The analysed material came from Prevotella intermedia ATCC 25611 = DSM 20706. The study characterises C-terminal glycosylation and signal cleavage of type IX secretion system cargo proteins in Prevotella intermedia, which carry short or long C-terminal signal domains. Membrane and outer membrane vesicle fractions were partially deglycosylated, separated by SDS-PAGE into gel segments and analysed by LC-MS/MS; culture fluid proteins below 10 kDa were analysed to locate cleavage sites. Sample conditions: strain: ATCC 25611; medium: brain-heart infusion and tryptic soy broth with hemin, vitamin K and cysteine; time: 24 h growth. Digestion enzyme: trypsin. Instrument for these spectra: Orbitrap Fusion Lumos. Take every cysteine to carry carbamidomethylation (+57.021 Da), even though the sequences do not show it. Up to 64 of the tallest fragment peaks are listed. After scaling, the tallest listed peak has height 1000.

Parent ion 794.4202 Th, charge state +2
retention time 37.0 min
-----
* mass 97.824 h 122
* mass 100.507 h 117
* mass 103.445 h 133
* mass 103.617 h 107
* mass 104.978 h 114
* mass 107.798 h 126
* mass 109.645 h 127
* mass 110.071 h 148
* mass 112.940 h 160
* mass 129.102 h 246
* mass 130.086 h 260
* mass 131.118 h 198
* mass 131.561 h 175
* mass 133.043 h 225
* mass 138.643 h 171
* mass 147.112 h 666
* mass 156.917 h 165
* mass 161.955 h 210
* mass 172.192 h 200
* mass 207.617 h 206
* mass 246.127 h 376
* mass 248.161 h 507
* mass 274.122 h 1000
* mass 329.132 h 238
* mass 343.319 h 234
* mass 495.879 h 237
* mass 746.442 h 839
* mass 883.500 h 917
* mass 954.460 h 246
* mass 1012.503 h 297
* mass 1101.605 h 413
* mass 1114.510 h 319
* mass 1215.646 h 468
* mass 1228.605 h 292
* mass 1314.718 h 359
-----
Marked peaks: 147.112 [y1]; 248.161 [y2]; 746.442 [y7]; 883.500 [y8]; 1101.605 [y10]; 1215.646 [y11]; 1314.718 [y12]; 274.122 [b2]; 1012.503 [b9]; 129.102 [y1-H2O]; 130.086 [y1-NH3]; 246.127 [a2]; 110.071 [imm H]; 133.043 [imm C(cam)]
Candidate: ICVNAFHGITNLTK, confident, 99%
Mods: only the fixed ones
Formula: C70H114N20O20S
Calculated mass: 1586.8239 Da
Error: +1.2 ppm
Intensity explained: 63%
Protein match: Cell surface protein (CUC04_06505, A0A2G9II70)
Protein positions: 189-202
Precursor neutral mass: 1586.826 Da
Stretches of unproven order: I1-C2, A5-F6, G8-I9, T10-L12